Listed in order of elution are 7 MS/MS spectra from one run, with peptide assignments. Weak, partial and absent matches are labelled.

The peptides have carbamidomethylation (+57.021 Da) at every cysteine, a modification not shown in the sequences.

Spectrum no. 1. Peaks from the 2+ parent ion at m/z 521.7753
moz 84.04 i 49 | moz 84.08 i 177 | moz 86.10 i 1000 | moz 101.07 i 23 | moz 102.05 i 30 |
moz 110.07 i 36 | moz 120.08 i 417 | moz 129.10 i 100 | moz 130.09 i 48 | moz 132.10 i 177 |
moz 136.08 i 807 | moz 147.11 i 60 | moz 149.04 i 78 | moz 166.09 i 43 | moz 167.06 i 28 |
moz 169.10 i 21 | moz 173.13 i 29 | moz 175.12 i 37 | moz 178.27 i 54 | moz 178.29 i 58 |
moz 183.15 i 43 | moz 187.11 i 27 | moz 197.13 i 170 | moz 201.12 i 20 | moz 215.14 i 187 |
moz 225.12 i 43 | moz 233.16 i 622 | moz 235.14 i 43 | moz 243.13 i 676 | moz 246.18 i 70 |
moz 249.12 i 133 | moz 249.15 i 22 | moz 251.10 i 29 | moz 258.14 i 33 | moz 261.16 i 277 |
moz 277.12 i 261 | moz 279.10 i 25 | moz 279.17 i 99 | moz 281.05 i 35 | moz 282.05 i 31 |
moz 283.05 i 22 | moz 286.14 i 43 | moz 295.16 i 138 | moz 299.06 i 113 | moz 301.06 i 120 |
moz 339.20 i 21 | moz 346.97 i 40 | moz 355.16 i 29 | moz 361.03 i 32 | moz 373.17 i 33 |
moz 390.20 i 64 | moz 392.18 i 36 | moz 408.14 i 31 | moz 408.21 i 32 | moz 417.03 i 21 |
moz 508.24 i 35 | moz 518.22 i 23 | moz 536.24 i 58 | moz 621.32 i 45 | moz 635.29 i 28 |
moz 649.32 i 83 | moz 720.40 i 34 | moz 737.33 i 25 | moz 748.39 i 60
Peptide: KEDYIVYL
Certainty: leaning, 80%
Alternative assignments: something unlisted (doubtful, 20%)
Precursor neutral mass: 1041.536 Da
Fragment ions:
- imm E-H2O, 84.04
- imm K-NH3, 84.08
- imm L/I, 86.10
- imm E, 102.05
- y1, 132.10
- imm Y, 136.08
- b2, 258.14
- y2, 295.16
- b3-H2O, 355.16
- b3, 373.17
- int DYI, 392.18
- int EDY, 408.14
- a4, 508.24
- b4-H2O, 518.22
- b4, 536.24
- a5, 621.32
- b5, 649.32
- a6, 720.40
- b6, 748.39

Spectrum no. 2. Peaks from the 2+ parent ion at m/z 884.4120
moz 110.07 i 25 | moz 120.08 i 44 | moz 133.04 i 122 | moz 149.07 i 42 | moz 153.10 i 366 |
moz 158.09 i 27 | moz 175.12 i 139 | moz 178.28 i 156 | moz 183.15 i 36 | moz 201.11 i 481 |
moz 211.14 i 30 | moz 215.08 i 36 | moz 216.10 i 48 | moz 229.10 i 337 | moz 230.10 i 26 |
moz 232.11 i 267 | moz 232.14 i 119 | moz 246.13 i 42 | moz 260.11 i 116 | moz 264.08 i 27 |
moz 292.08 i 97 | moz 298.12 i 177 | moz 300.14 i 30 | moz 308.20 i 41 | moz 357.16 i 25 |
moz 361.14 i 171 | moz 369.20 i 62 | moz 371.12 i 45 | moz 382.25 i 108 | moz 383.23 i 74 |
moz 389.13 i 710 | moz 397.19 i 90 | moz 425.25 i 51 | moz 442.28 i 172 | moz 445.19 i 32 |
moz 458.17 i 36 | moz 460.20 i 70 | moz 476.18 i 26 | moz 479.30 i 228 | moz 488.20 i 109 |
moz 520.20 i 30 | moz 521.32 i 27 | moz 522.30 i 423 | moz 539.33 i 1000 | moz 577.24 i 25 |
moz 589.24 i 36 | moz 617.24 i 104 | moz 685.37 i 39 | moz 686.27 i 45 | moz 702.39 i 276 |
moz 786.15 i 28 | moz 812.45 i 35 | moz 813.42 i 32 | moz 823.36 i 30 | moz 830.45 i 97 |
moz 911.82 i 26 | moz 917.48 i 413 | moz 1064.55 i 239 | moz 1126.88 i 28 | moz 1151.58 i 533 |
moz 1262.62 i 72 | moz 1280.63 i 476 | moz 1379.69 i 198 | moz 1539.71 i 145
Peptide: PMCVESFSQYPPLGR
Certainty: confident, 99%
Alternative assignments: none
Bond coverage: 12 of 14
Protein's organism: Homo sapiens
Precursor neutral mass: 1766.809 Da
Fragment ions:
- imm F, 120.08
- imm C(cam), 133.04
- y1-NH3, 158.09
- y1, 175.12
- int PL-CO, 183.15
- a2, 201.11
- int PL, 211.14
- int SQ, 216.10
- b2, 229.10
- int CV-CO, 232.11
- y2, 232.14
- int CV, 260.11
- int MC-CO, 264.08
- int MC, 292.08
- int PPL, 308.20
- a3, 361.14
- b3-H2O, 371.12
- b3, 389.13
- y4-NH3, 425.25
- y4, 442.28
- a4, 460.20
- b4, 488.20
- y5-NH3, 522.30
- y5, 539.33
- b5, 617.24
- y6-NH3, 685.37
- b6-H2O, 686.27
- y6, 702.39
- y7-NH3, 813.42
- y7, 830.45
- y8, 917.48
- y9, 1064.55
- y10, 1151.58
- y11-H2O, 1262.62
- y11, 1280.63
- y12, 1379.69

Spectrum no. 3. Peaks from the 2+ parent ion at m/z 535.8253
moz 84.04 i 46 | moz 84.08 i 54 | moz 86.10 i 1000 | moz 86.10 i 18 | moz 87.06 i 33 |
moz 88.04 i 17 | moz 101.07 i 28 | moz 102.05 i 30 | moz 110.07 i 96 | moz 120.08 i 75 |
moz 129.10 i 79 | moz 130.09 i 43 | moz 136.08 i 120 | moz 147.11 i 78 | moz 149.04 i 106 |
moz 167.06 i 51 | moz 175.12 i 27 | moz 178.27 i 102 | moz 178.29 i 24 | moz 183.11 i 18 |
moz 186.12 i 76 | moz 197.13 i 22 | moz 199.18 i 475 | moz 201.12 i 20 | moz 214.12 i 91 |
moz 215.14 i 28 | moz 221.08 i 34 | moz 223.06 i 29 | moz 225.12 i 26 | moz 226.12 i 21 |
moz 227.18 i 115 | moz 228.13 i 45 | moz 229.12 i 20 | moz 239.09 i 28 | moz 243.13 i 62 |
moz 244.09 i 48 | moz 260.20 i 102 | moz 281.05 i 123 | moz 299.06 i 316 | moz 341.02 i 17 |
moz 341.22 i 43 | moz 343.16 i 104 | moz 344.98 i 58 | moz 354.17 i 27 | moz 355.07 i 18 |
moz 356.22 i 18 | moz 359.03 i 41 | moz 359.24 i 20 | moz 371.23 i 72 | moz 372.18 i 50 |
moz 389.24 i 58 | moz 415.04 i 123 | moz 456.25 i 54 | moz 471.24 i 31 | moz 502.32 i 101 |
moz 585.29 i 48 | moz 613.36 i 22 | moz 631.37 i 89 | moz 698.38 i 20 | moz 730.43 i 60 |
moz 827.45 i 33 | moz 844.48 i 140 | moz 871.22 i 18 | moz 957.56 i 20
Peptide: LLNVELELK
Certainty: confident, 99%
Alternative assignments: none
Bond coverage: 8 of 8
Protein's organism: Homo sapiens
Precursor neutral mass: 1069.636 Da
Fragment ions:
- imm E-H2O, 84.04
- imm K-NH3, 84.08
- imm L/I, 86.10
- imm N, 87.06
- imm E, 102.05
- y1-H2O, 129.10
- y1-NH3, 130.09
- y1, 147.11
- int NV-CO, 186.12
- a2, 199.18
- int VE-CO, 201.12
- int NV, 214.12
- int EL-CO, 215.14
- int EL-H2O, 225.12
- b2, 227.18
- int LN, 228.13
- int VE, 229.12
- int EL, 243.13
- y2, 260.20
- b3, 341.22
- int NVE, 343.16
- int ELE-H2O, 354.17
- int LEL, 356.22
- y3-H2O, 371.23
- int ELE, 372.18
- y3, 389.24
- int LNVE, 456.25
- int VELE, 471.24
- y4, 502.32
- y5-H2O, 613.36
- y5, 631.37
- y6, 730.43
- y7-NH3, 827.45
- y7, 844.48
- y8, 957.56

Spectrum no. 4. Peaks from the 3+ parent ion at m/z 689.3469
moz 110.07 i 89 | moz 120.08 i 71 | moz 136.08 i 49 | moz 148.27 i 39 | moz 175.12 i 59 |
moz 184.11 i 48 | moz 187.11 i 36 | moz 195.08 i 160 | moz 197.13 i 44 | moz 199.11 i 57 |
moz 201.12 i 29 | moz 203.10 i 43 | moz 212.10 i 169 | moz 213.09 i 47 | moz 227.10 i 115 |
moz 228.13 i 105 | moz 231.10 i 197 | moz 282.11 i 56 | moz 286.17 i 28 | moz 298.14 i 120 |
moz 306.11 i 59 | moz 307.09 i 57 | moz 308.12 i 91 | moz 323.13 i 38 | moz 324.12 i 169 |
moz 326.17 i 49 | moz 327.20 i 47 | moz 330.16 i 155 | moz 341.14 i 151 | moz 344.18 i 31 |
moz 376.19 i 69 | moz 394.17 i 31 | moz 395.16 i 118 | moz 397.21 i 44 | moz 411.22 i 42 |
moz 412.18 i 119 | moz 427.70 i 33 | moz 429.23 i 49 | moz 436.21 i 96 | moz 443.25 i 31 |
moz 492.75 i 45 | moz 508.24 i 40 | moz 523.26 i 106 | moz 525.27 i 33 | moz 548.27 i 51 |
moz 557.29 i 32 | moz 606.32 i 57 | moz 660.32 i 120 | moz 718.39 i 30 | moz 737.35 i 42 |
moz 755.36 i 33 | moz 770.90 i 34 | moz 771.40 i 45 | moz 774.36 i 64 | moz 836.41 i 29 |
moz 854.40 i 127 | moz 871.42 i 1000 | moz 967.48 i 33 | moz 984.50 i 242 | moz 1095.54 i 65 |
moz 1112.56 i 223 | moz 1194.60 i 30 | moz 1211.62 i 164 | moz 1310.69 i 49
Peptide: NPEAITEVVQLPNHFSNR picked at isotope +1
Certainty: leaning, 75%
Alternative assignments: something unlisted (doubtful, 25%)
Precursor neutral mass: 2065.019 Da (M+1 peak)
Fragment ions:
- imm H, 110.07
- imm F, 120.08
- y1, 175.12
- a2, 184.11
- b2-NH3, 195.08
- int PE-CO, 199.11
- int TE-CO, 203.10
- b2, 212.10
- int TE-H2O, 213.09
- int PE, 227.10
- int VQ, 228.13
- int TE, 231.10
- int AIT, 286.17
- int PEA, 298.14
- b3-H2O, 323.13
- b3-NH3, 324.12
- int ITE-H2O, 326.17
- int VVQ, 327.20
- int TEV, 330.16
- b3, 341.14
- int ITE, 344.18
- y3, 376.19
- b4-H2O, 394.17
- b4-NH3, 395.16
- int PEAI, 411.22
- b4, 412.18
- y7-NH3++, 427.70
- int TEVV, 429.23
- y7++, 436.21
- int ITEV, 443.25
- y8++, 492.75
- b5-NH3, 508.24
- y4, 523.26
- b5, 525.27
- y9-NH3++, 548.27
- y10++, 606.32
- y5, 660.32
- b7-H2O, 737.35
- b7, 755.36
- y13++, 770.90
- y13++ isotope, 771.40
- y6, 774.36
- b8-H2O, 836.41
- y7, 871.42
- y8, 984.50
- y9-NH3, 1095.54
- y9, 1112.56
- y10-NH3, 1194.60
- y10, 1211.62
- y11, 1310.69

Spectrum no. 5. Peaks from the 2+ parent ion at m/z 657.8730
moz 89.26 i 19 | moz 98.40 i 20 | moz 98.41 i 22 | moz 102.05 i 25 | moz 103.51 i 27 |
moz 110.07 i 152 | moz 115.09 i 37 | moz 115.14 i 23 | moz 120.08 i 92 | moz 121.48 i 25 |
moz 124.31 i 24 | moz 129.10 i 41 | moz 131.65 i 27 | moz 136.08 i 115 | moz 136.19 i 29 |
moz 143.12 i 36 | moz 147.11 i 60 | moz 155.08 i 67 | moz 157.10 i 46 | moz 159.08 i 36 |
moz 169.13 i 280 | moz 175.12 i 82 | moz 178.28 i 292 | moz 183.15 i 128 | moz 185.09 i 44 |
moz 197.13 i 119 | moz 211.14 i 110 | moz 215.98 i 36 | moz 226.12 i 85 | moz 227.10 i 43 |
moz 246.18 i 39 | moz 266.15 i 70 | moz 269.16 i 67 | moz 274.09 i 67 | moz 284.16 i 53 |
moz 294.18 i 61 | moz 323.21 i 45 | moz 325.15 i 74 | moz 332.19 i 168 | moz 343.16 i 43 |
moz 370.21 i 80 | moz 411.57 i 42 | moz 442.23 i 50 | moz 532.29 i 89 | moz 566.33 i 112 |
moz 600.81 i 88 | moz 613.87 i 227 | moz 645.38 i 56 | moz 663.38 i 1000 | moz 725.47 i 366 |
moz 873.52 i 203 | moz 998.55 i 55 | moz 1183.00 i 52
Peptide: ASSPVPLPPVTHL
Certainty: confident, 99%
Alternative assignments: none
Bond coverage: 7 of 12
Protein's organism: Homo sapiens
Precursor neutral mass: 1313.731 Da
Fragment ions:
- imm H, 110.07
- b2, 159.08
- int SPV-H2O, 266.15
- y2, 269.16
- int SPV, 284.16
- int PVP, 294.18
- b4-H2O, 325.15
- y6++, 332.19
- b4, 343.16
- y3, 370.21
- b5, 442.23
- int PPVTH, 532.29
- y5, 566.33
- y6-H2O, 645.38
- y6, 663.38
- y8, 873.52

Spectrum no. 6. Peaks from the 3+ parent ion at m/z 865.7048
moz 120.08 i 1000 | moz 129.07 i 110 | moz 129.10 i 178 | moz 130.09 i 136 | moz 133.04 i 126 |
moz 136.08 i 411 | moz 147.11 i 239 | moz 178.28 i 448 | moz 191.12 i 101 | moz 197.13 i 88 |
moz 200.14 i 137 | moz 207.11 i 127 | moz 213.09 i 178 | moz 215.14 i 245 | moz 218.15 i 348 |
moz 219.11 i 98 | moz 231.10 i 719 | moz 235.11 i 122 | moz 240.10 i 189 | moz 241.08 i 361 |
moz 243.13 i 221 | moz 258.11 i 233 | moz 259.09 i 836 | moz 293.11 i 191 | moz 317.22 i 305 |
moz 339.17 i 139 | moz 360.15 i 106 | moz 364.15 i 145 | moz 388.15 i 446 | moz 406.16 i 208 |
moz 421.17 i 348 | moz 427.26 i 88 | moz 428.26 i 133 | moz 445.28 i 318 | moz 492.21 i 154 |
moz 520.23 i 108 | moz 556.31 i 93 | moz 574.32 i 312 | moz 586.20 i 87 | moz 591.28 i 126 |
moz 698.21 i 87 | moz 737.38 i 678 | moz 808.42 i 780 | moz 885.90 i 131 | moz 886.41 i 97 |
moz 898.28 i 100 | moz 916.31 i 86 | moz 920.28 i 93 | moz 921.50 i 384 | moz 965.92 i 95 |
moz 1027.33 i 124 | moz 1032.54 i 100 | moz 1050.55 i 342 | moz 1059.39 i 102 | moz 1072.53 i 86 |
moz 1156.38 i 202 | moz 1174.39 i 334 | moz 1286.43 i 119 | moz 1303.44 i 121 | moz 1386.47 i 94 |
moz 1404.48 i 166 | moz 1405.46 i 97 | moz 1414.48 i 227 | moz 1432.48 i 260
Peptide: EEFASTCPDDEEIELAYEQVAK with a sodium ion in place of a proton (+21.982 Da); the site is not settled
Certainty: fairly confident, 90%
Alternative assignments: none
Protein's organism: Homo sapiens
Precursor neutral mass: 2594.093 Da
Fragment ions:
- imm F, 120.08
- y1-H2O, 129.10
- y1-NH3, 130.09
- imm C(cam), 133.04
- imm Y, 136.08
- y1, 147.11
- int FA-CO, 191.12
- y2-H2O, 200.14
- int AY-CO, 207.11
- int PD, 213.09
- int EI-CO, 215.14
- y2, 218.15
- int FA, 219.11
- a2, 231.10
- int AY, 235.11
- int EQ-H2O, 240.10
- b2-H2O, 241.08
- int EI, 243.13
- int EQ, 258.11
- b2, 259.09
- int YE, 293.11
- y3, 317.22
- int AYE, 364.15
- b3-H2O, 388.15
- b3, 406.16
- int YEQ, 421.17
- y4-H2O, 427.26
- y4, 445.28
- int AYEQ, 492.21
- y5-H2O, 556.31
- y5, 574.32
- y6, 737.38
- y7, 808.42
- y15++, 885.90
- y8, 921.50
- y16++, 965.92
- y9-H2O, 1032.54
- y9, 1050.55
- b10-H2O, 1156.38
- b10, 1174.39
- b11, 1303.44
- a12, 1404.48
- b12-H2O, 1414.48
- b12, 1432.48

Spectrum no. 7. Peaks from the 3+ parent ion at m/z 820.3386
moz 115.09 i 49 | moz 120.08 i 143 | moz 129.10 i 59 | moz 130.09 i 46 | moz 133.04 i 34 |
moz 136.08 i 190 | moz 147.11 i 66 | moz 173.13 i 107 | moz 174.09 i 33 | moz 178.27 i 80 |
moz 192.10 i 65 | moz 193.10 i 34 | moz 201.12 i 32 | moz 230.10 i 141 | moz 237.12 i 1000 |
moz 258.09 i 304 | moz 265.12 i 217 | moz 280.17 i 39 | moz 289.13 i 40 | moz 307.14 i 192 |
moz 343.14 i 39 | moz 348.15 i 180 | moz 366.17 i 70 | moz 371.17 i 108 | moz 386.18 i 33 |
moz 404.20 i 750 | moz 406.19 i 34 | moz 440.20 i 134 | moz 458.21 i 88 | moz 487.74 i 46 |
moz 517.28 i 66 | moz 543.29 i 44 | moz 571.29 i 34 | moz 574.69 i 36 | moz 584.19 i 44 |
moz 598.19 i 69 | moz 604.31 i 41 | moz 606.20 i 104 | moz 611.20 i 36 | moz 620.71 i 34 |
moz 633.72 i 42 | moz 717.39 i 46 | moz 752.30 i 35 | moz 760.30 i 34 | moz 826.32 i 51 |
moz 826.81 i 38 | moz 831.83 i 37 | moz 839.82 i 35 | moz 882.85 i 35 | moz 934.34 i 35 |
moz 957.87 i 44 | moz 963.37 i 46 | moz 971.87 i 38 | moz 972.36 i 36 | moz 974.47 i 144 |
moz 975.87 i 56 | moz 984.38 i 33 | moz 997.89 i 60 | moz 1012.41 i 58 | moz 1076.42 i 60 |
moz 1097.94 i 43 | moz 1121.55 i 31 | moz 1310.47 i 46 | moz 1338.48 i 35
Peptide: TYTVGCEECTVFPCLSIPCK with a calcium ion in place of two protons (+37.947 Da); the site is not settled
Certainty: fairly confident, 90%
Alternative assignments: none
Protein's organism: Homo sapiens
Precursor neutral mass: 2457.994 Da
Fragment ions:
- imm F, 120.08
- y1-H2O, 129.10
- y1-NH3, 130.09
- imm C(cam), 133.04
- imm Y, 136.08
- y1, 147.11
- int TV-CO, 173.13
- int TV, 201.12
- int PC-CO, 230.10
- a2, 237.12
- int PC, 258.09
- b2, 265.12
- y2-H2O, 289.13
- y2, 307.14
- b3-H2O, 348.15
- b3, 366.17
- int PCL, 371.17
- y3-H2O, 386.18
- y3, 404.20
- int PCLS, 458.21
- y8++, 487.74
- y4, 517.28
- int PCLSI, 571.29
- y5, 604.31
- y6, 717.39
- y8, 974.47
- y16++, 997.89
- y18++, 1097.94
- y9, 1121.55

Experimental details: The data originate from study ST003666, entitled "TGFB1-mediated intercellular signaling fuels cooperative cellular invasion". Material from Homo sapiens was analysed. Sample conditions: material: conditioned medium; strain: leader subpopulation. Peptides were generated by digestion with trypsin. MS/MS on Thermo Orbitrap Fusion Lumos Tribrid, fragmentation by HCD.